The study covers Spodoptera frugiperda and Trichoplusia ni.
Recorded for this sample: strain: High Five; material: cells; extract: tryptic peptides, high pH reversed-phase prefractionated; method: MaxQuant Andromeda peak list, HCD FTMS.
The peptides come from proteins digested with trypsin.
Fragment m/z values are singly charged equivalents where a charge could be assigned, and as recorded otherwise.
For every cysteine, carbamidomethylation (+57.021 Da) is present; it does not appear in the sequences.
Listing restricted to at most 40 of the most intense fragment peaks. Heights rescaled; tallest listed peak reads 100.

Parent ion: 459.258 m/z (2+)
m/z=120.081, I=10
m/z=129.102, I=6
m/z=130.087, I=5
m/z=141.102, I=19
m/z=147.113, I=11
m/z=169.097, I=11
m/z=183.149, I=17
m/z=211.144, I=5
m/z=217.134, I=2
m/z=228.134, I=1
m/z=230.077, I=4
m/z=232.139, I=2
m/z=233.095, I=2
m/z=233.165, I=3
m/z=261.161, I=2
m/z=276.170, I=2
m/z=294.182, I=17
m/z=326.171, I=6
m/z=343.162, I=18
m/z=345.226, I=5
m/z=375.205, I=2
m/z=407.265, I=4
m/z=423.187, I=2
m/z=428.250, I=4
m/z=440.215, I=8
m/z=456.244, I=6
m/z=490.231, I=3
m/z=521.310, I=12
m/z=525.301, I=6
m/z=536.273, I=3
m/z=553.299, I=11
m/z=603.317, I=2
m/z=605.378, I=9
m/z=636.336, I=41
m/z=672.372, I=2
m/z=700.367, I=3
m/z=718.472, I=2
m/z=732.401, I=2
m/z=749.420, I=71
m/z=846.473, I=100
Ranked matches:
1) APLDNLFK	99%
Mods: none
Formula: C43H68N10O12
Monoisotopic mass: 916.5018 Da
Matched intensity: 90%
Cleavages seen: 7 of 7
Source protein: Uncharacterized protein LOC113501967 (LOC113501967, A0A7E5WG41)
Protein positions: 68-75
Observed mass: 916.501 Da
Residues whose order the peaks leave open: none
Peak annotations:
- 120.081: immonium F
- 129.102: y1-H2O
- 130.087: y1-NH3
- 141.102: a2
- 147.113: y1
- 169.097: b2
- 183.149: PL-CO internal
- 211.144: PL internal
- 228.134: NL internal
- 230.077: DN internal
- 261.161: y4(2+)
- 276.170: y2-H2O
- 294.182: y2
- 326.171: PLD internal
- 343.162: LDN internal
- 375.205: NLF internal
- 407.265: y3
- 440.215: PLDN internal
- 456.244: LDNL internal
- 490.231: DNLF internal
- 521.310: y4
- 553.299: PLDNL internal
- 636.336: y5
- 700.367: PLDNLF internal
- 749.420: y6
- 846.473: y7